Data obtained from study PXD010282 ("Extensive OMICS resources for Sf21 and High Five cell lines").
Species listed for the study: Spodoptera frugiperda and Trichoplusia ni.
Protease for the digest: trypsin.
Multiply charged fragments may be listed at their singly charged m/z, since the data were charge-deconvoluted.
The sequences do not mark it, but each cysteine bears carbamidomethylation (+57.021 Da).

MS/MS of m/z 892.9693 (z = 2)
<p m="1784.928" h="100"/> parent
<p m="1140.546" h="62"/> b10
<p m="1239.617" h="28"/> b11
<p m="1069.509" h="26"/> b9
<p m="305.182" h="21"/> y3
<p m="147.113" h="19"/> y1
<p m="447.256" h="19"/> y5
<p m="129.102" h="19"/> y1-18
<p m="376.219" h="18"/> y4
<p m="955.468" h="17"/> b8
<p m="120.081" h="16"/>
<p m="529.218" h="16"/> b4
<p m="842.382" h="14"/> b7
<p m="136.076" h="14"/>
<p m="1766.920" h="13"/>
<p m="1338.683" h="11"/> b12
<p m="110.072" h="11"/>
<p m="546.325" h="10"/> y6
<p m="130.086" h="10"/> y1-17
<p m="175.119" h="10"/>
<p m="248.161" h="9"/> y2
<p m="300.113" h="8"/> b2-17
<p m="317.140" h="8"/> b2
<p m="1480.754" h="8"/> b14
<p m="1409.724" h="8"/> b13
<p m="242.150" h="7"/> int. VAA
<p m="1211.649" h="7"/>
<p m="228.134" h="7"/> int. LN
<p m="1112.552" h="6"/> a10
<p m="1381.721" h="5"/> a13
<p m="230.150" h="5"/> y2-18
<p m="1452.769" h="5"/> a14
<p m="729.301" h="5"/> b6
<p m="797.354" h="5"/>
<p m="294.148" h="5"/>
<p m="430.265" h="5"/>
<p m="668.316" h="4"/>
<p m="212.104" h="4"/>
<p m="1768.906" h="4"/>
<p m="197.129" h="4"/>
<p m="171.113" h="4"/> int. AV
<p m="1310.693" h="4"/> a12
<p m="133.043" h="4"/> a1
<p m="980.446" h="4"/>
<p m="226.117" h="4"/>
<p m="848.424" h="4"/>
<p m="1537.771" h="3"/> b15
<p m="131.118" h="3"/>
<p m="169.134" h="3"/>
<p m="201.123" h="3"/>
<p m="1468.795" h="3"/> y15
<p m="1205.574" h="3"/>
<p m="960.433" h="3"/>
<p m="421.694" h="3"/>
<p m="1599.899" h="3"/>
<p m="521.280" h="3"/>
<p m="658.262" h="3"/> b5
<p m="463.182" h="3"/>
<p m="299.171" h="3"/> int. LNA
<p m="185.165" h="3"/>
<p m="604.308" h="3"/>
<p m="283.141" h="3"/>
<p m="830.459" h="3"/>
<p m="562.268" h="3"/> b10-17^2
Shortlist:
* CRPDEAILNAVVAAGTK - 99%
Formula: C75H129N23O25S | Monoisotopic mass: 1783.9251 Da | Error: -0.6 ppm